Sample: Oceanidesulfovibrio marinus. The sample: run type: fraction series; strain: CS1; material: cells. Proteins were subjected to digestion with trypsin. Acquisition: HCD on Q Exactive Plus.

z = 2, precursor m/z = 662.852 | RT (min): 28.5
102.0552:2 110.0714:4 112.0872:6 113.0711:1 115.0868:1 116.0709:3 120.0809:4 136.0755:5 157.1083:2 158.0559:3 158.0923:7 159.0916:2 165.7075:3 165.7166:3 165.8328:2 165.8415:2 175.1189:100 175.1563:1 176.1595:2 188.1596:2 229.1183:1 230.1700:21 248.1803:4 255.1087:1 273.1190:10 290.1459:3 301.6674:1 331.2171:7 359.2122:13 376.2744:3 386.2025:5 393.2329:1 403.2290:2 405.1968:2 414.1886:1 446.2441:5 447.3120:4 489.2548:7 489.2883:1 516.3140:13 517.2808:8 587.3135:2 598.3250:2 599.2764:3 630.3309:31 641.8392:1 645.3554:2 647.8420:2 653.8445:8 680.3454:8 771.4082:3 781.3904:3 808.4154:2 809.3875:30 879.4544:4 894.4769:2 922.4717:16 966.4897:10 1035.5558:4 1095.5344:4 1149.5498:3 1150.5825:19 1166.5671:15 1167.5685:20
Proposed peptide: [TMT6plex]-ESAYEIIDR
Confidence: very strong, 99%
Modified residues: a TMT 6/10/11-plex tag on the N-terminus
Calculated monoisotopic mass: 1323.6873 Da
Matched intensity: 69%
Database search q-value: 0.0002
Observed mass: 1323.689 Da
Stretches of unproven order: none
Assignments:
| m/z | ion |
|---|---|
| 175.1189 | y1 |
| 290.1459 | y2 |
| 403.2290 | y3 |
| 516.3140 | y4 |
| 645.3554 | y5 |
| 808.4154 | y6 |
| 879.4544 | y7 |
| 966.4897 | y8 |
| 359.2122 | b1 |
| 446.2441 | b2 |
| 517.2808 | b3 |
| 680.3454 | b4 |
| 809.3875 | b5 |
| 922.4717 | b6 |
| 1035.5558 | b7 |
| 1150.5825 | b8 |
| 157.1083 | y1-18 |
| 158.0923 | y1-17 |
| 273.1190 | y2-17 |
| 386.2025 | y3-17 |
| 331.2171 | a1 |
| 489.2883 | a3 |
| 781.3904 | a5 |
| 894.4769 | a6 |
| 653.8445 | precursor-18^2 |
| 229.1183 | int(ID) |
| 102.0552 | Imm-E |
| 112.0872 | Imm-R-17 |
| 136.0755 | Imm-Y |
| 230.1700 | intact tag |